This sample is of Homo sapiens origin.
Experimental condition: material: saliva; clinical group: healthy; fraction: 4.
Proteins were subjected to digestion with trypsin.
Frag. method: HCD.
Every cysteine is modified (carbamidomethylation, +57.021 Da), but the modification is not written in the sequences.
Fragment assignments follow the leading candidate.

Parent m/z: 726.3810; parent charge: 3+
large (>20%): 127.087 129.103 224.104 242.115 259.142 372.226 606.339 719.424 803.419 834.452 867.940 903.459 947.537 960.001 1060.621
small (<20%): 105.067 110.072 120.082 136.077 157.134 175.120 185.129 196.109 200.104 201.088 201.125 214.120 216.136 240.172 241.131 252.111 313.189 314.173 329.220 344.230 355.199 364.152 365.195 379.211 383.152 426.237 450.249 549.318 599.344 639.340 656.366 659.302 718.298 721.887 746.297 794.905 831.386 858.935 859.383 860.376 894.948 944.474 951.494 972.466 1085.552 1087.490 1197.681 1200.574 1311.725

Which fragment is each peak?
110.072 (imm(H)), 120.082 (imm(F)), 136.077 (imm(Y)), 157.134 (internal-IA-CO), 175.120 (y1), 185.129 (internal-IA), 201.088 (internal-AE), 241.131 (b2-H2O), 242.115 (b2-NH3), 252.111 (internal-NH), 259.142 (b2), 314.173 (internal-IAE), 344.230 (a3), 355.199 (b3-NH3), 364.152 (internal-AEY), 365.195 (internal-NHL), 372.226 (b3), 379.211 (y3), 383.152 (internal-MNH), 426.237 (b4-NH3), 450.249 (y4), 549.318 (y5), 599.344 (y11(2+)), 606.339 (y6), 656.366 (y12(2+)), 719.424 (y7), 721.887 (y13(2+)), 794.905 (y14-NH3(2+)), 803.419 (y14(2+)), 834.452 (y8), 858.935 (y15-H2O(2+)), 867.940 (y15(2+)), 894.948 (y16-NH3(2+)), 903.459 (y16(2+)), 947.537 (y9), 951.494 (y17-NH3(2+)), 960.001 (y17(2+)), 1060.621 (y10), 1197.681 (y11), 1311.725 (y12)

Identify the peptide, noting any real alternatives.
(+43.01)-SKIAEYMNHLIDIGVAGFR, very likely / SK(+43.01)IAEYMNHLIDIGVAGFR, long shot

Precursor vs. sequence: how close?
The mass error is +5.2 ppm, as the calculated m/z is 726.3772.

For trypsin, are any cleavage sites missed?
1 (after K2).

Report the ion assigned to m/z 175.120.
You are looking at y1 at m/z 175.120, which corresponds to the last residue (R), charge 1+.

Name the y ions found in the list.
y1, y3, y4, y5, y6, y7, y8, y9, y10, y11, y12, y13, y14, y15, y16 and y17.